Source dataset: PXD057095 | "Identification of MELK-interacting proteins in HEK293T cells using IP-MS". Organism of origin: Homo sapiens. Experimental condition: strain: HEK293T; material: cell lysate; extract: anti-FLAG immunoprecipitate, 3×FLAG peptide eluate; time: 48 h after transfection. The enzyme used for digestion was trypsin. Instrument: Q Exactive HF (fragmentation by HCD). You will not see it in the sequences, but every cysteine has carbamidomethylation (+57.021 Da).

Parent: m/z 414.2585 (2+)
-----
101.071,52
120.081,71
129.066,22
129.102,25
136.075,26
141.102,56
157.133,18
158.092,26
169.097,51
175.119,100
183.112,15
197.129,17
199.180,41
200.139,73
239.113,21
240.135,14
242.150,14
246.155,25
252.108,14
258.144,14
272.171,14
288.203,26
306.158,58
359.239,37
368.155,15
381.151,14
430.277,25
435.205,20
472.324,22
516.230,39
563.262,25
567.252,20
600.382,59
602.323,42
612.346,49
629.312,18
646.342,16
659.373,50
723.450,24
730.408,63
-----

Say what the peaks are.
mz,ion
175.119,y1 +R
288.203,y2 +L
359.239,y3 +A
430.277,y4 +A
600.382,y6 +VA
158.092,y1-NH3
101.071,a1
200.139,a2
242.150,int(VAA)

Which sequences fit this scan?
  QVVAAALR (high)
  NLLQALR (very low)
The fragments do not clearly separate these candidates.

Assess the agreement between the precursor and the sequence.
Calculated m/z: 414.2585; error: 0.0 ppm.

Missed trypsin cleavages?
Zero missed sites.

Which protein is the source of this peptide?
Cytosolic phospholipase A2 beta (PLA2G4B, P0C869), residues 273 to 280.

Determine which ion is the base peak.
m/z 175.119 is y1: the last residue (R), charge 1+.